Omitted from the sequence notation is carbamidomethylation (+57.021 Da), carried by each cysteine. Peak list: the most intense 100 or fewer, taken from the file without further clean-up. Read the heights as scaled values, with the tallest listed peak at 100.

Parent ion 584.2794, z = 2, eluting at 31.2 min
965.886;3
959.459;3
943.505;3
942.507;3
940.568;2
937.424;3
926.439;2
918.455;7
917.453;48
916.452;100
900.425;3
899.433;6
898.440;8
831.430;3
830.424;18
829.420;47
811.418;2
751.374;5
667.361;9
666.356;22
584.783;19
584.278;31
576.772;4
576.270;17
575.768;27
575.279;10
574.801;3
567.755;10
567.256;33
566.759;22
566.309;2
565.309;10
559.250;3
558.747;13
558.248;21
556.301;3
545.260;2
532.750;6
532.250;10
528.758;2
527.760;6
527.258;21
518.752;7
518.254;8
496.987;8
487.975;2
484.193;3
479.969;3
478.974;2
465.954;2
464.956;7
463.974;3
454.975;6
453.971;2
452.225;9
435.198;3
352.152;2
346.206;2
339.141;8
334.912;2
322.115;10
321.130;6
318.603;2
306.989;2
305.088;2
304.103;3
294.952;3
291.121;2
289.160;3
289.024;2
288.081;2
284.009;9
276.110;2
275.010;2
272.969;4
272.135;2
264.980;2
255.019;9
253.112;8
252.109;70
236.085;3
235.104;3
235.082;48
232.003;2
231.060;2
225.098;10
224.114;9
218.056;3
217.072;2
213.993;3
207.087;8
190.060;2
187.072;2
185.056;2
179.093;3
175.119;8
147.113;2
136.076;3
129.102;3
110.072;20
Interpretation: NHSYTLYNR
Estimated confidence: 99%
Calculated monoisotopic mass: 1166.5469 Da
Neutral mass: 1166.544 Da
Residues the ladder does not order: none
Fragment matches:
110.072 imm H
136.076 imm Y
175.119 y1
207.087 int HS-H2O
224.114 a2
225.098 int HS
235.082 b2-NH3
236.085 b2-NH3 iso1
252.109 b2
253.112 b2 iso1
272.135 y2-NH3
289.160 y2
321.130 b3-H2O
322.115 b3-NH3
339.141 b3
352.152 int SYT
435.198 y3-NH3
452.225 y3
484.193 b4-H2O
518.254 y8-H2O++
518.752 y8-H2O++ iso1
527.258 y8++
527.760 y8++ iso1
565.309 y4
566.309 y4 iso1
575.279 prec-H2O++
575.768 prec-NH3++
576.270 prec-NH3++ iso1
576.772 prec-NH3++ iso2
584.278 prec++
584.783 prec++ iso1
666.356 y5
667.361 y5 iso1
829.420 y6
830.424 y6 iso1
831.430 y6 iso2
898.440 y7-H2O
916.452 y7
917.453 y7 iso1
918.455 y7 iso2

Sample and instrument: Derived from Homo sapiens. The protease here was trypsin. Fragmentation = HCD.